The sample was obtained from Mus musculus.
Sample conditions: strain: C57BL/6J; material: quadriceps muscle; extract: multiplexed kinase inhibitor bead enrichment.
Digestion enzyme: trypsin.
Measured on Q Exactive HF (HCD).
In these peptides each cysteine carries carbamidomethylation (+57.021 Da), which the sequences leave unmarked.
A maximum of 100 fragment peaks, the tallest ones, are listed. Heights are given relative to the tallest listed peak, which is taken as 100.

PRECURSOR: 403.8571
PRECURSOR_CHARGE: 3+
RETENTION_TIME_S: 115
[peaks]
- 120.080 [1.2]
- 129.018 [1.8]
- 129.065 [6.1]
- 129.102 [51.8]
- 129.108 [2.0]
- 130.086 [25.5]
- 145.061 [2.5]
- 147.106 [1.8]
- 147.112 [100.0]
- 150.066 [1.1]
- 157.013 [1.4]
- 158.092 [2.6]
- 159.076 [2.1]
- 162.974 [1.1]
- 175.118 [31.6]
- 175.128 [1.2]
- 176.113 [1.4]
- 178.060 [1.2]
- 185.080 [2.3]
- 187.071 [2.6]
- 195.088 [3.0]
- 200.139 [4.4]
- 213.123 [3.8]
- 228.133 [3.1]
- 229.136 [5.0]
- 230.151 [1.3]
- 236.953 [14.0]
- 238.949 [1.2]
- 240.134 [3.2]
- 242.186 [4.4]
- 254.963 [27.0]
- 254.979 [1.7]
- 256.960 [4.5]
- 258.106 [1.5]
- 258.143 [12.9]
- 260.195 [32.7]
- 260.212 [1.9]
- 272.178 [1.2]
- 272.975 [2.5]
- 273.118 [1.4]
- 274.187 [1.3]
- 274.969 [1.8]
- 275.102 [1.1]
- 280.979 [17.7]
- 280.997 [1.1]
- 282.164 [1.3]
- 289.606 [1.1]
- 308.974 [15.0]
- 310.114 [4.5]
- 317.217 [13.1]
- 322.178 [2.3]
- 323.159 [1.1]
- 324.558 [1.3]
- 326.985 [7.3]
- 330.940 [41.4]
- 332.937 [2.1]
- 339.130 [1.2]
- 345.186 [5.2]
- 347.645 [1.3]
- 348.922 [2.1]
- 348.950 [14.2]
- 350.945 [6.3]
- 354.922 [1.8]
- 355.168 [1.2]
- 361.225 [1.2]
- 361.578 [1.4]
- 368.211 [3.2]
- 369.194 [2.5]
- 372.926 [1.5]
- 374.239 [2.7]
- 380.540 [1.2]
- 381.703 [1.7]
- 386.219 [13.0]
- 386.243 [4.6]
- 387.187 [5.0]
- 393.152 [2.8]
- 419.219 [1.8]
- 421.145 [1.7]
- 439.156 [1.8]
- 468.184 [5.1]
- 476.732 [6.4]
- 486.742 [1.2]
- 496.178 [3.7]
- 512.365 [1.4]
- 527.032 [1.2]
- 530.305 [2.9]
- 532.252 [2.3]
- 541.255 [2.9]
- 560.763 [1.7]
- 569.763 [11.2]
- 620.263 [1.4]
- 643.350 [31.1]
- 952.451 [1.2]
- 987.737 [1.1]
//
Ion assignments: y1 147.112, y1-18 129.102, y1-17 130.086, y8^2 476.732, y4^2 240.134, y9^2 541.255, y9-18^2 532.252, y7^2 419.219, b2 258.106, y8 952.451
Leading candidate: QEDCVVM(+15.99)KGK [probable]
Modified residues: oxidation on M7 | Elemental formula: C48H84N14O18S2 | Bonds covered: 5 of 9 | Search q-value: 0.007 | From protein: Macrophage mannose receptor 1 (Mrc1, Q61830) | Stretches of unproven order: C4-V6, M7-G9